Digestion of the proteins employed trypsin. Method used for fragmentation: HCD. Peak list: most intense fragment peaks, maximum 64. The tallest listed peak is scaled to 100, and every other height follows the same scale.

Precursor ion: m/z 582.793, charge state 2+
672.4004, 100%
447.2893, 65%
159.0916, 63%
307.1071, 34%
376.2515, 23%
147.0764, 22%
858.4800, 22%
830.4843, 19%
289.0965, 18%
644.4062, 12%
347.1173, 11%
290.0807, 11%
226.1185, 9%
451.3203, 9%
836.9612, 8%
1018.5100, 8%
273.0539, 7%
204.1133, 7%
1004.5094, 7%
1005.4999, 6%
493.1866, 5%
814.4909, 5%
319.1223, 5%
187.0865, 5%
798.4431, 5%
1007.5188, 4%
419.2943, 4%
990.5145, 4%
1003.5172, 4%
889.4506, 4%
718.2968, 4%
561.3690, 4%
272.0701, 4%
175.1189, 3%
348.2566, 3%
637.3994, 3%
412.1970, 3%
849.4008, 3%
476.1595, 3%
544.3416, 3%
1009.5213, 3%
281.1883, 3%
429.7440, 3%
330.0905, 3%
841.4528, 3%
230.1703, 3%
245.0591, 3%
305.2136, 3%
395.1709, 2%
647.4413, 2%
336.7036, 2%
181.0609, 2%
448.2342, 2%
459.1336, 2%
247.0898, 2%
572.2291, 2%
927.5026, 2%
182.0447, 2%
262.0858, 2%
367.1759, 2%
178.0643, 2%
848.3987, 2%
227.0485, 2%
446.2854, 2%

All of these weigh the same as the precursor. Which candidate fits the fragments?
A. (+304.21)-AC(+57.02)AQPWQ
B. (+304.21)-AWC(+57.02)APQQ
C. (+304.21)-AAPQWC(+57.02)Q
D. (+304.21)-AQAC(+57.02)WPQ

Answer: C
b and y ions that find a matching peak: 3 for A, 3 for B, 10 for C and 3 for D.

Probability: 99%
Interpreted peaks: 147.0764 (y1); 159.0916 (imm W); 226.1185 (int PQ); 289.0965 (y2-H2O); 290.0807 (y2-NH3); 305.2136 (tag ion); 307.1071 (y2); 319.1223 (int WC(+57.02)-CO); 347.1173 (int WC(+57.02)); 348.2566 (a1); 376.2515 (b1); 412.1970 (int PQW); 419.2943 (a2); 447.2893 (b2); 476.1595 (y3-NH3); 493.1866 (y3); 544.3416 (b3); 572.2291 (int PQWC(+57.02)); 644.4062 (a4); 672.4004 (b4); 718.2968 (y5); 830.4843 (a5); 841.4528 (b5-NH3); 858.4800 (b5); 990.5145 (a6); 1018.5100 (b6)